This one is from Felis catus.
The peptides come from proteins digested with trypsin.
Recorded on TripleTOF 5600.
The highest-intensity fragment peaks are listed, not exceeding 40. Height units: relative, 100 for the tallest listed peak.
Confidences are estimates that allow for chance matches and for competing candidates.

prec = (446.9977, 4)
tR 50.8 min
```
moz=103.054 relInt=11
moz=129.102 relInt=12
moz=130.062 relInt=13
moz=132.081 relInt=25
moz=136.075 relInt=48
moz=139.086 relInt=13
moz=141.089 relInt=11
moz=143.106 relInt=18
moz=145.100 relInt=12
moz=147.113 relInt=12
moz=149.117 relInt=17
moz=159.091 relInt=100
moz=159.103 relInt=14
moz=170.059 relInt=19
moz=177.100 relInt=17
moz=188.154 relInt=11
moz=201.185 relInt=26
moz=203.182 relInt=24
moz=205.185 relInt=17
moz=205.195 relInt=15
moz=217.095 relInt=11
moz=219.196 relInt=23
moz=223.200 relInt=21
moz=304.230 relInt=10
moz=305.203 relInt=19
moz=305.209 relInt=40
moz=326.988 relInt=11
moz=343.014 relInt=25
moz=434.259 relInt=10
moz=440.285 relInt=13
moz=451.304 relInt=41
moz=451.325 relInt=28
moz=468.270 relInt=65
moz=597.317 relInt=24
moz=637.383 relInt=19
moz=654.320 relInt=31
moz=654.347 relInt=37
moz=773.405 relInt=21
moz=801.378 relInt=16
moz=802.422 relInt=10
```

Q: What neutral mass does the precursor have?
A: From (m/z − 1.00728) × 4 we get 1783.962 Da.

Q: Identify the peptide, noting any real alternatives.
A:
1) [iTRAQ8plex]-YEGFFSLWK[iTRAQ8plex]: 0.95

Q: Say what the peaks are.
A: 159.09 (Imm-W) | 468.27 (b1) | 136.08 (Imm-Y) | 654.35 (b3) | 451.33 (y1) | 597.32 (b2) | 440.29 (a1)